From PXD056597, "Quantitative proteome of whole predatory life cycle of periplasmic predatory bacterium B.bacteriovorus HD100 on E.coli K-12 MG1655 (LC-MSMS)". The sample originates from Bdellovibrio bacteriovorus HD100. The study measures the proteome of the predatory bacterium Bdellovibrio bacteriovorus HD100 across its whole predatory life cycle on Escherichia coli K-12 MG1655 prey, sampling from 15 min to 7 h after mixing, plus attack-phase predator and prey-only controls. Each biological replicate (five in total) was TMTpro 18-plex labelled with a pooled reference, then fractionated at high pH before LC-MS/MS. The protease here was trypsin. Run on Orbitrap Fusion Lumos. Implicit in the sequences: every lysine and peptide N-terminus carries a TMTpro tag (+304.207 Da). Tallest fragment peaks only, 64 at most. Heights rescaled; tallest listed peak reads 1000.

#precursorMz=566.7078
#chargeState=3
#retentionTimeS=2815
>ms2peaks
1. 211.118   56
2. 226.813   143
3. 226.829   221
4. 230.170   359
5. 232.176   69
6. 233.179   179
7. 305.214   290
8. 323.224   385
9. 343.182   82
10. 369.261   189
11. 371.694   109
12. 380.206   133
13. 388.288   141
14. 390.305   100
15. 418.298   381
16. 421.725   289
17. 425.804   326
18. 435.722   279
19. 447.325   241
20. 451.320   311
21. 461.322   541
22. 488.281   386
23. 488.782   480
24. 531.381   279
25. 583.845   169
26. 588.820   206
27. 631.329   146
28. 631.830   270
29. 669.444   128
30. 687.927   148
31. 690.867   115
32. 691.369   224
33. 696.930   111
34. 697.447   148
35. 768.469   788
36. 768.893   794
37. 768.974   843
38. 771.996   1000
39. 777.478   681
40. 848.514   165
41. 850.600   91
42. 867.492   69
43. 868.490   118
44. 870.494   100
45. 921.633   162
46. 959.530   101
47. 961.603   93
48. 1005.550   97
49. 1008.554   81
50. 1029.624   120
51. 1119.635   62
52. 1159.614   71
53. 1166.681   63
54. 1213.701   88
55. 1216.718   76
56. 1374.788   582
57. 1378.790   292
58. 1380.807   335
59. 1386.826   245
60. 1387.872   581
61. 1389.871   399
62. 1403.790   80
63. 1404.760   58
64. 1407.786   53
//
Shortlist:
1. KLAPTQK | 85%
Mods: only the fixed ones | Molecular formula: C59[13C]21H139N13[15N]6O19 | Explained intensity: 18% | Bonds covered: 4 of 6 | Source protein: RNA polymerase sigma factor (fliA, Q6MI54) | Protein positions: 17-23
Peak identities: [(777.478, "y4"), (461.322, "b3 2+"), (425.804, "b2 2+"), (451.320, "y1"), (305.214, "tag ion"), (369.261, "b1 2+"), (848.514, "y5"), (921.633, "b3"), (961.603, "y6"), (850.600, "b2")]